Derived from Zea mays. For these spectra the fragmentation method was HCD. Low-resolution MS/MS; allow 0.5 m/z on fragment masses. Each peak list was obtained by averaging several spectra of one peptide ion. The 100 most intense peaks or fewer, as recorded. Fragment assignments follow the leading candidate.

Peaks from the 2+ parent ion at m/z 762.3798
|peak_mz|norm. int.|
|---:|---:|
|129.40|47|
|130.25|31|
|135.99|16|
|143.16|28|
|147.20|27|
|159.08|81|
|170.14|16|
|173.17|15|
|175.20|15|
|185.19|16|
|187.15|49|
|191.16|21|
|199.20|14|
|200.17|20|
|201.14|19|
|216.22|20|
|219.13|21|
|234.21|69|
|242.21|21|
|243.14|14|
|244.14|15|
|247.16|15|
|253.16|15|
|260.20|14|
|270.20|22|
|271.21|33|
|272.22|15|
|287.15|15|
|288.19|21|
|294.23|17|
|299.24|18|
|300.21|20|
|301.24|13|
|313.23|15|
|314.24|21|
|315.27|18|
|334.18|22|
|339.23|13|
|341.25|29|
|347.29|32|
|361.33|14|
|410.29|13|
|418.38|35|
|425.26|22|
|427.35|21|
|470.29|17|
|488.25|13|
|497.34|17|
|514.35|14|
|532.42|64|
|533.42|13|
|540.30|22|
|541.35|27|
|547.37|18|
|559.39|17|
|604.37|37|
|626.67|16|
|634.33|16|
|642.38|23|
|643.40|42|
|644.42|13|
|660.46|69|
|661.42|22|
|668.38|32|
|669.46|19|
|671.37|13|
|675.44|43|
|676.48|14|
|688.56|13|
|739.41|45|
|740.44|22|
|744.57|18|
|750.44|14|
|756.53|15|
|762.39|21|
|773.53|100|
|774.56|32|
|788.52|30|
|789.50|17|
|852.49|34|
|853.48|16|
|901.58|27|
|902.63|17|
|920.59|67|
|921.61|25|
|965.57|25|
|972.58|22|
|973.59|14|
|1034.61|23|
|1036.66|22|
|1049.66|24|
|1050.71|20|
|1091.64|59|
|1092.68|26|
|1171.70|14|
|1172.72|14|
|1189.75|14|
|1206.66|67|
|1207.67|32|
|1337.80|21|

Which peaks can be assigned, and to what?
147.20 [y1+ +K]; 234.21 [y2+ +S]; 347.29 [y3+ +L]; 418.38 [y4+ +A]; 532.42 [y5+ +N]; 660.46 [y6+ +Q]; 773.53 [y7+ +L]; 920.59 [y8+ +F]; 1034.61 [y9+ +N]; 1091.64 [y10+ +G]; 1206.66 [y11+ +D]; 1337.80 [y12+ +M]; 187.15 [b2+ +VS]; 604.37 [b6+]; 216.22 [y2-H2O+]; 514.35 [y5-H2O+]; 642.38 [y6-H2O+]; 643.40 [y6-NH3+]; 756.53 [y7-NH3+]; 300.21 [b3-H2O+]; 159.08 [a2+]; 533.42 [y5+ isotope]; 644.42 [y6-NH3+ isotope]; 661.42 [y6+ isotope]; 774.56 [y7+ isotope]; 921.61 [y8+ isotope]; 1092.68 [y10+ isotope]; 1207.67 [y11+ isotope]

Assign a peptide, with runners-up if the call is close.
{"VSMDGNFLQNALSK": 0.99}

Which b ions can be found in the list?
b2 and b6.

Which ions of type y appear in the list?
y1, y2, y3, y4, y5, y6, y7, y8, y9, y10, y11 and y12.

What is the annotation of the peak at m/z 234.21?
The annotation at m/z 234.21 is y2+, which stands for the last 2 residues (SK), charge 1+.